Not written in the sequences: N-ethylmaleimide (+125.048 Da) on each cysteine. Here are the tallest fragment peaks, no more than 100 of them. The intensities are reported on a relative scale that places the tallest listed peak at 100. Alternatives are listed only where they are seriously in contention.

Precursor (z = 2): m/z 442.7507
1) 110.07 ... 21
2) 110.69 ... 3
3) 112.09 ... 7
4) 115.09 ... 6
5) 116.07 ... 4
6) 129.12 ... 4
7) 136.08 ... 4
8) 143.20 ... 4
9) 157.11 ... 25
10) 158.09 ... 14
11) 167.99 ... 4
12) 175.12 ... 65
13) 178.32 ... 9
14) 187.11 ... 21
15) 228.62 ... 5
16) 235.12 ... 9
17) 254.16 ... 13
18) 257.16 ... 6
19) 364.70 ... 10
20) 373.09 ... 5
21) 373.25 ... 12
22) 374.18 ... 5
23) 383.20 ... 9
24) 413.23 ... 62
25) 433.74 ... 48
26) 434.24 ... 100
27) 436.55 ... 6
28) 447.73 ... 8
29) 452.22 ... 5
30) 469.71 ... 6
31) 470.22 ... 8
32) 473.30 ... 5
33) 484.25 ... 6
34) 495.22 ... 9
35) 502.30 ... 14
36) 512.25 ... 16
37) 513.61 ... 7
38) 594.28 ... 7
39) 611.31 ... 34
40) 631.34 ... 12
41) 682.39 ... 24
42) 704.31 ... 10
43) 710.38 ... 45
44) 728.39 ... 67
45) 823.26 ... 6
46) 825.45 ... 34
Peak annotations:
mz,ion
175.12,y_1+
373.25,y_3+
502.30,y_4+
631.34,y_5+
728.39,y_6+
364.70,y_6++
254.16,b_2+
383.20,b_3+
512.25,b_4+
611.31,b_5+
710.38,b_6+
157.11,y_1-H2O+
158.09,y_1-NH3+
257.16,y_2-NH3+
495.22,b_4-NH3+
594.28,b_5-NH3+
484.25,a_4+
682.39,a_6+
433.74,parent-H2O++
434.24,parent-NH3++
112.09,imm(R-NH3)
Match: RPEEVVR [99%]
Chemical formula: C37H65N13O12; Monoisotopic mass: 883.4876 Da; Backbone bonds with an ion: 6 of 6; Neutral mass: 883.487 Da; Termini: one end was not made by the enzyme

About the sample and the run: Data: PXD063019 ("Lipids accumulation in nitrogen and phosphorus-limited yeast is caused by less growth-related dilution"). Species in the dataset: Yarrowia lipolytica and Rhodotorula toruloides. Conditions of this sample: strain: IFO0880; material: cells; method: label-free data-dependent acquisition, Orbitrap Fusion Lumos. Proteins were cut into peptides with trypsin. MS2 fragmentation method: HCD.